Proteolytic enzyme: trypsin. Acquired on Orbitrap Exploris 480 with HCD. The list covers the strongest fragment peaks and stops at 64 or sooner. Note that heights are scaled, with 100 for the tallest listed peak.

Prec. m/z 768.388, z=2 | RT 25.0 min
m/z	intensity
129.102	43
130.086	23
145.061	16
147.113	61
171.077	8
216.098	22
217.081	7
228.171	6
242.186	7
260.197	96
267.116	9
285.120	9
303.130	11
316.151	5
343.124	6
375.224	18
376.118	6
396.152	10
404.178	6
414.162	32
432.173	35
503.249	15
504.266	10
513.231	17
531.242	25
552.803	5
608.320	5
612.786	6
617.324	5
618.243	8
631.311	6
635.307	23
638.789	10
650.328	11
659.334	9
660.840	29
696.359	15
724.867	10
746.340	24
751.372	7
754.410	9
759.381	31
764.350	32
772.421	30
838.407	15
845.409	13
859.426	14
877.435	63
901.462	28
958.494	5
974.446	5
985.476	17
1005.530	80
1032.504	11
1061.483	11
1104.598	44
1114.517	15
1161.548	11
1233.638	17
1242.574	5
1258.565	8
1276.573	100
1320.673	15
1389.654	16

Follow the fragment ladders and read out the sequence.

The precursor, m/z 768.388 with charge state 2+, has neutral mass 1534.761 Da.

y series, reading in from the C-terminus, initial value water plus a proton (19.018):
y1 147.113: +128.095 = K
y2 260.197: +113.084 = L/I
y3 375.224: +115.027 = D
y4 504.266: +129.042 = E
y5 635.307: +131.041 = M
y6 764.350: +129.043 = E
y7 877.435: +113.085 = L/I
y8 1005.530: +128.095 = K
y9 1104.598: +99.068 = V
y10 1233.638: +129.040 = E
y11 1320.673: +87.035 = S
How far from the last y ion to MH+? 215.10 = tentatively N + T, or Q + S, order unknown

The b ladder begins at 1.007 (a proton) and is read from the N-terminus:
b2 145.061: +144.054 = tentatively G + S, order unknown
b3 216.098: +71.037 = A
b4 303.130: +87.032 = S
b5 432.173: +129.043 = E
b6 531.242: +99.069 = V
b7 659.334: +128.092 = K
b8 772.421: +113.087 = L/I
b9 901.462: +129.041 = E
b10 1032.504: +131.042 = M
b11 1161.548: +129.044 = E
b12 1276.573: +115.025 = D
b13 1389.654: +113.081 = L/I
What is left from the last b ion to MH+ less water: 128.10 = K

The steps fix [144.054 Da]ASEVKLEMEDLK, where a mass stands for residues that they leave open. Leu and Ile weigh the same, so both are written L.

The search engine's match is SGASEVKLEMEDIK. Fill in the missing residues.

SG accounts for the 144.054 gap (calc. 144.053).
Total: 1534.755 Da calculated, 1534.761 Da from the precursor.

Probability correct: 99%
Annotation:
147.113	y1+
260.197	y2+
375.224	y3+
504.266	y4+
635.307	y5+
764.350	y6+
877.435	y7+
1005.530	y8+
1104.598	y9+
552.803	y9++
1233.638	y10+
617.324	y10++
1320.673	y11+
660.840	y11++
696.359	y12++
724.867	y13++
145.061	b2+
216.098	b3+
303.130	b4+
432.173	b5+
531.242	b6+
659.334	b7+
772.421	b8+
901.462	b9+
1032.504	b10+
1161.548	b11+
1276.573	b12+
638.789	b12++
1389.654	b13+
129.102	y1-H2O+
130.086	y1-NH3+
242.186	y2-H2O+
746.340	y6-H2O+
859.426	y7-H2O+
608.320	y10-H2O++
285.120	b4-H2O+
414.162	b5-H2O+
513.231	b6-H2O+
754.410	b8-H2O+
1258.565	b12-H2O+
404.178	a5+
503.249	a6+
759.381	precursor-H2O++
217.081	internal SE
228.171	internal VK
316.151	internal SEV
376.118	internal MED